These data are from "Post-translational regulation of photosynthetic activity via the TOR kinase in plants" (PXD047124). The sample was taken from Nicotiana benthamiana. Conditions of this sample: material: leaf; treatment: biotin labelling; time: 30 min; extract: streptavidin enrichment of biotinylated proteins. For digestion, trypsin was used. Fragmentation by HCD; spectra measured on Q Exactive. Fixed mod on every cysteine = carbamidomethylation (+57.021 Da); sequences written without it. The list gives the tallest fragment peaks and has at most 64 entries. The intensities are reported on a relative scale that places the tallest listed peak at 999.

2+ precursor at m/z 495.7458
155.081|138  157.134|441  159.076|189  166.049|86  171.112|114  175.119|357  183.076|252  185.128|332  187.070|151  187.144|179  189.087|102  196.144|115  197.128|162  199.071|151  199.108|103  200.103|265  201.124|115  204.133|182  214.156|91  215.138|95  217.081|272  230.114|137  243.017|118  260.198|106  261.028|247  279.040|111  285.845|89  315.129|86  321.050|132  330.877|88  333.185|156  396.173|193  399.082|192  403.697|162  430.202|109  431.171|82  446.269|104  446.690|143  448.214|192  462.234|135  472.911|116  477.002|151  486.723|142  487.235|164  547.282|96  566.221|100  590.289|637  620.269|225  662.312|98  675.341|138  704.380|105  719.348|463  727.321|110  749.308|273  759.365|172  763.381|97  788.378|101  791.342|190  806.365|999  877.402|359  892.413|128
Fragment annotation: 157.134 [a2], 175.119 [y1], 185.128 [b2], 333.185 [y3], 430.202 [y9-H2O(2+)], 462.234 [y4], 487.235 [precursor-NH3(2+)], 590.289 [y6], 806.365 [y8], 877.402 [y9]
Best candidate: LASEGAETGR
Certainty: almost certain
Precursor error: -0.7 ppm
Intensity explained: 33%
Bond coverage: 6 of 9
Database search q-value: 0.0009
Residues whose order the peaks leave open: S3-E4, G5-A6, T8-G9